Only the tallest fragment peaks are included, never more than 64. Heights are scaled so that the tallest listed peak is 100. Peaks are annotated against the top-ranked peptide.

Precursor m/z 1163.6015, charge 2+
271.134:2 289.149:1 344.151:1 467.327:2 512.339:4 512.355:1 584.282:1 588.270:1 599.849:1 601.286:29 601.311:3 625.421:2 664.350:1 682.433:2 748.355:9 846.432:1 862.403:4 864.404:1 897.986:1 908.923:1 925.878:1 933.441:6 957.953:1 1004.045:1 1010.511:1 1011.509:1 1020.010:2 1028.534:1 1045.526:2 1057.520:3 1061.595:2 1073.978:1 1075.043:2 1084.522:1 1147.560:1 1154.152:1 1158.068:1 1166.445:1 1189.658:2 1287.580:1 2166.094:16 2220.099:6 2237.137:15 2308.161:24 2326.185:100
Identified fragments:
289.15  y3
344.15  int(SQQ)
512.34  b5
601.29  y6
625.42  b6
682.43  b7
748.36  y7
862.40  y8
933.44  y9
1010.51  b20-H2O^2+
1057.52  y21^2+
1061.60  b10
1075.04  b21-NH3^2+
1189.66  b12
2166.09  b21
2220.10  b22-NH3
2237.14  b22
2326.19  precursor
Potential peptides:
* VLLSVLGNHQGAGFANFPSQQAA (confidence 0.99)
Modified residues: none
Precursor error: +0.8 ppm
Explained intensity: 78%
Termini: one end was not made by the enzyme
Stretches of unproven order: V1-L2, L3-V5, N8-Q10, G11-A12, G13-F14, P18-Q20

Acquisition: Proteins were subjected to digestion with trypsin. Instrument: timsTOF Pro; fragmentation: CID.